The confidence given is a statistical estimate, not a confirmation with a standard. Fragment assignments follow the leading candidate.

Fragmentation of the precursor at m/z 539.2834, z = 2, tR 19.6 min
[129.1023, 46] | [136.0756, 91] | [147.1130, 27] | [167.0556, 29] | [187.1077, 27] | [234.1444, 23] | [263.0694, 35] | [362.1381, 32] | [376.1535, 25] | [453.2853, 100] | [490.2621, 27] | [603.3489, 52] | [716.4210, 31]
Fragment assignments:
147.1130  y1+
234.1444  y2+
490.2621  y4+
603.3489  y5+
362.1381  b3+
129.1023  y1-H2O+
187.1077  a2+
263.0694  int DM[Oxidation]
376.1535  int DM[Oxidation]L
Top hit: VDM[Oxidation]LLQQSK (high, 99%)
Molecular formula: C45H80N12O16S
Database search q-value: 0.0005
Order not shown by the fragments: V1-M3

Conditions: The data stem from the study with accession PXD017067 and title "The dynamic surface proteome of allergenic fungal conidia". Recorded for this sample: material: resting conidia. Digestion was done with trypsin. The instrument in this experiment was Q Exactive.